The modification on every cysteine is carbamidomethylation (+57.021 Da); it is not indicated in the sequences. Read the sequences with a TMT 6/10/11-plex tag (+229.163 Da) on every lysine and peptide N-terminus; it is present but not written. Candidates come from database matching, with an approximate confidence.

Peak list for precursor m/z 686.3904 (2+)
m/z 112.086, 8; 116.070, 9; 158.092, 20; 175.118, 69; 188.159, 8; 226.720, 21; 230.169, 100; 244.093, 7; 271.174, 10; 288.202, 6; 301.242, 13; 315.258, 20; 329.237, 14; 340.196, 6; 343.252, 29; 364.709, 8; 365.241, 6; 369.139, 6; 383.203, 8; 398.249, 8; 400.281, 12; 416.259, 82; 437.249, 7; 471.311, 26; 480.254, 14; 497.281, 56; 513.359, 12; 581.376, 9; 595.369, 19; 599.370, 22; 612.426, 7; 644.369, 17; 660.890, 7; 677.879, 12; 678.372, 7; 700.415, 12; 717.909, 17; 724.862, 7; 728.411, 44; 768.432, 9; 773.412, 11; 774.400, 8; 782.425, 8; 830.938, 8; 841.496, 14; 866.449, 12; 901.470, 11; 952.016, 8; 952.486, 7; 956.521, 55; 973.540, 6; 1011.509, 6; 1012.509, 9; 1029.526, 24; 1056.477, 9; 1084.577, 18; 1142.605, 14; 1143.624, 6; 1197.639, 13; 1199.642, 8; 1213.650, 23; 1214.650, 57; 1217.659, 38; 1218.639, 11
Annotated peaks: y1 +R 175.12 | y2 +L 288.20 | y3 +Q 416.26 | y5 +LD 644.37 | y6 +E 773.41 | y7 +Q 901.47 | y8 +Q 1029.53 | b1 +L 343.25 | b2 +Q 471.31 | b3 +Q 599.37 | b4 +E 728.41 | b5 +L 841.50 | b6 +D 956.52 | b7 +Q 1084.58 | y1-NH3 158.09 | y2-NH3 271.17 | y3-H2O 398.25 | y8-H2O 1011.51 | y8-NH3 1012.51 | a1 315.26 | a4 700.42 | precursor-NH3^2 677.88 | internal DQ 244.09 | imm. R-NH3 112.09 | tag ion 230.17 | precursor-NH3^2 iso1 678.37
Likeliest peptide: LQQELDQLR 99%
Elemental formula: C56[13C]4H103N16[15N]O19 | Precursor mass error: -4.2 ppm | Explained intensity: 56% | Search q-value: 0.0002 | Protein: Vesicle-associated protein 1-2 (PVA12, Q9SHC8) | Residues: 198-206 | Organism: Arabidopsis thaliana | Measured neutral mass: 1370.766 Da | Order not fixed by the main ion series: none

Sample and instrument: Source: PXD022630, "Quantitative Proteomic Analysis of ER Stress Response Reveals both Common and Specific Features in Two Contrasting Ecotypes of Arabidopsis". Sample: Arabidopsis thaliana. Conditions of this sample: material: whole seedlings. The digesting enzyme was trypsin. Acquisition: HCD on Q Exactive.